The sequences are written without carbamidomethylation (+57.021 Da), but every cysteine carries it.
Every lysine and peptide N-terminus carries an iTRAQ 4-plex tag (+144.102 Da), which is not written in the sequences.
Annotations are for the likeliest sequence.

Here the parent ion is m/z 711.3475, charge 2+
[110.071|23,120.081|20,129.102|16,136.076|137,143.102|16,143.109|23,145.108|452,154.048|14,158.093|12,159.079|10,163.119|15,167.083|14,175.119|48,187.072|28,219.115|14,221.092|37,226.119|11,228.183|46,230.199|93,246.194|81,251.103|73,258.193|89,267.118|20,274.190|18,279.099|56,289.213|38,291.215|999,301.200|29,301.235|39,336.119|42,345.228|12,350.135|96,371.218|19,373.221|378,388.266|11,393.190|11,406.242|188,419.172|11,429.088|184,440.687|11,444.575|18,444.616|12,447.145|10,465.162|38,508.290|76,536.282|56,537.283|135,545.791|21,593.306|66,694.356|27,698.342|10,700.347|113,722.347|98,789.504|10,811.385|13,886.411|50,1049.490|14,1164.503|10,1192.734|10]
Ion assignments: 136.08 is Imm-Y, 145.11 is intact tag, 159.08 is int. GE-28, 187.07 is int. GE, 221.09 is int. YG, 230.20 is a1, 251.10 is int. DY-28, 258.19 is b1, 274.19 is y1-17, 279.10 is int. DY, 291.22 is y1, 336.12 is int. DYG, 345.23 is a2, 350.14 is int. YGE, 373.22 is b2, 406.24 is y2, 465.16 is int. DYGE, 508.29 is a3, 536.28 is b3, 537.28 is y3, 593.31 is b4, 694.36 is a5, 700.35 is y4, 722.35 is b5, 811.39 is y5-18, 886.41 is y6, 1164.50 is y8
Peptide: IDYGEYMDK [99%]
Calculated mass: 1420.6788 Da; Error: +1.2 ppm; Bond coverage: 8 of 8; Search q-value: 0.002; Source protein: Single-stranded DNA-binding protein, mitochondrial (SSBP1, Q04837); Residues: 114-122; Taxon: Homo sapiens

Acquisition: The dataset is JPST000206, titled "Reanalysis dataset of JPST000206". The sample analysed here came from Homo sapiens. Recorded for this sample: strain: HCT116; material: cells; extract: IMAC phosphopeptide enrichment; itraq mix: metastatic clone (116, 117) and non-metastatic parent clone (114, 115). Proteins were digested with trypsin. MS used: LTQ Orbitrap Velos.